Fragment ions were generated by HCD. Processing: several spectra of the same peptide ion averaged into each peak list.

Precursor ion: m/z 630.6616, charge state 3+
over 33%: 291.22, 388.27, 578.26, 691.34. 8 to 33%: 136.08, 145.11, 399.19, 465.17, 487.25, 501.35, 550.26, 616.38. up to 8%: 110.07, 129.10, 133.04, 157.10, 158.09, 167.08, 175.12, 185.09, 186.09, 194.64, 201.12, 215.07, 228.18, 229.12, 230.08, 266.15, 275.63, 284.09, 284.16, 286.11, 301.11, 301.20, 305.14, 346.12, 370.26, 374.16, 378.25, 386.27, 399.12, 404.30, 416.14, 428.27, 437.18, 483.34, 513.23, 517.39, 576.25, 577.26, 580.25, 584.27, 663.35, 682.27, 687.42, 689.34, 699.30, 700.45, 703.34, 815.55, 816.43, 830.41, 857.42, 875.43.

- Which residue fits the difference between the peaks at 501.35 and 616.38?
  Observed difference: 115.03. Matching residue: aspartate (D). Residue mass: 115.03.

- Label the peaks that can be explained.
  388.27: y2, 291.22: y1, 578.26: b3, 691.34: b4, 465.17: b2, 501.35: y3, 399.19: internal PSVD, 145.11: cleaved tag, 550.26: a3, 616.38: y4, 185.09: internal PS, 305.14: b1, 167.08: internal PS-H2O, 230.08: internal DN, 857.42: b6-H2O, 663.35: a4, 301.11: internal DNA, 157.10: internal PS-CO, 186.09: internal NA, 437.18: a2, 266.15: internal PSV-H2O, 584.27: internal PSVDNA, 194.64: y2++, 687.42: y5, 370.26: y2-H2O, 875.43: b6, 513.23: internal PSVDN, 201.12: internal DL-CO, 229.12: internal DL, 483.34: y3-H2O, 416.14: internal DNAD, 133.04: imm C(cam), 158.09: internal NA-CO, 284.16: internal PSV

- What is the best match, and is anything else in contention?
  (+144.10)-C(+57.02)C(+57.02)ILPSVDNADLPK(+144.10)
Reliability: 99%

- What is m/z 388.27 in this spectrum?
  That's y2 at m/z 388.27, in other words the last 2 residues (PK), charge 1+.

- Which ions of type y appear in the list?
  y1, y2, y3, y4 and y5.

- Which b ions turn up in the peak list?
  b1, b2, b3, b4 and b6.